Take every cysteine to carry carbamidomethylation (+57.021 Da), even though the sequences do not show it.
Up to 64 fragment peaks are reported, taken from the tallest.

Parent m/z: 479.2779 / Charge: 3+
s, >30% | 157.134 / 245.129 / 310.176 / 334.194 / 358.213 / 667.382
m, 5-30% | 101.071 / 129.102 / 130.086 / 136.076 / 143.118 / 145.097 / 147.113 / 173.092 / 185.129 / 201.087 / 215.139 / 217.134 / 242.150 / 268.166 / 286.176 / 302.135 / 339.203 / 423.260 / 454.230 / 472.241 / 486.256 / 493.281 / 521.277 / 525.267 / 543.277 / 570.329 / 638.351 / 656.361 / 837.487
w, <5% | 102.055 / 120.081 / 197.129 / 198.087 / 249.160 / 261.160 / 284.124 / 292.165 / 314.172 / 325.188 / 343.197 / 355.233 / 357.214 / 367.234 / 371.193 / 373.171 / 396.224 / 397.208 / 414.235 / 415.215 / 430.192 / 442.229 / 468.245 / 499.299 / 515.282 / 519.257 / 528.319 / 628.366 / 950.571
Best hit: AITAELGIPFIYK [99%]
Mods: none; Molecular formula: C70H110N14O18; Calculated monoisotopic mass: 1434.8123 Da; Precursor mass error: -0.3 ppm; Intensity explained: 82%; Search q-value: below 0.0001; Source protein: 2-dehydro-3-deoxyphosphooctonate aldolase (kdsA, Q0KCE4); Observed mass: 1434.812 Da
Assignments:
  102.055 imm. E
  120.081 imm. F
  129.102 y1-H2O
  130.086 y1-NH3
  136.076 imm. Y
  145.097 int TA-CO
  147.113 y1
  157.134 a2
  173.092 int TA
  185.129 b2
  197.129 int IT-H2O
  201.087 int AE
  215.139 int IT
  217.134 int PF-CO
  245.129 int PF
  261.160 int FI
  268.166 b3-H2O
  284.124 int TAE-H2O
  286.176 b3
  292.165 y2-H2O
  302.135 int TAE
  310.176 y2
  314.172 int AEL
  334.194 y5++
  339.203 b4-H2O
  357.214 b4
  358.213 int IPF
  371.193 int AELG
  423.260 y3
  468.245 b5-H2O
  486.256 b5
  521.277 int PFIY
  570.329 y4
  628.366 a7
  638.351 b7-H2O
  656.361 b7
  667.382 y5
  837.487 y7
  950.571 y8

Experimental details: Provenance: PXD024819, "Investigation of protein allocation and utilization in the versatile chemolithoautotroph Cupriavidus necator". Sample species: Cupriavidus necator H16. The sample: strain: H16 (DSM 428); genome: GCA_000009285.2; material: whole cells; setting: chemostat steady state; medium: minimal medium, ammonium limitation (fructose carbon source); dilution rate: 0.25 per hour. Protease: trypsin. Instrument = Q Exactive HF; fragmentation = HCD.